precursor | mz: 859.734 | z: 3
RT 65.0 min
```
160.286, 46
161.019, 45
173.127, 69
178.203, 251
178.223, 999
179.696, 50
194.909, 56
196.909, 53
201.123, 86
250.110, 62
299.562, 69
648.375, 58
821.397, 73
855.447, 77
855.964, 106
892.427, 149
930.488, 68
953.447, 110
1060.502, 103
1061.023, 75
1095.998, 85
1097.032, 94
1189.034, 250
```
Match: VTGEADVEFATHEEAVAAMSK[GG]DR
Reliability: 90%
Modifications: a diglycine remnant of ubiquitin on K21
Chemical formula: C107H169N31O41S
Calculated monoisotopic mass: 2576.1813 Da
Intensity explained: 30%
Bond coverage: 6 of 22
Protein match: Heterogeneous nuclear ribonucleoprotein F (HNRNPF, P52597)
Position in protein: 327-349
Species: Homo sapiens
Peak labels:
| m/z | ion |
|---|---|
| 821.397 | y6 |
| 892.427 | y7 |
| 953.447 | y16++ |
| 1060.502 | y18++ |
| 1095.998 | y19++ |
| 1189.034 | y21++ |
| 201.123 | b2 |
| 173.127 | a2 |

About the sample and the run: The sample under study is from Homo sapiens. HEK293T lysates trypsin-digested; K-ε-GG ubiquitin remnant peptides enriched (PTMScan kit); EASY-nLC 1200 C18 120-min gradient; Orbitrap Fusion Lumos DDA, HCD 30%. Sample details: strain: HEK293T; material: cells; genotype: mysterin RING finger mutant (H4014N) overexpression; extract: K-ε-GG ubiquitin remnant peptide enrichment. Proteins were digested with trypsin. Instrument: Orbitrap Fusion Lumos (fragmentation by HCD).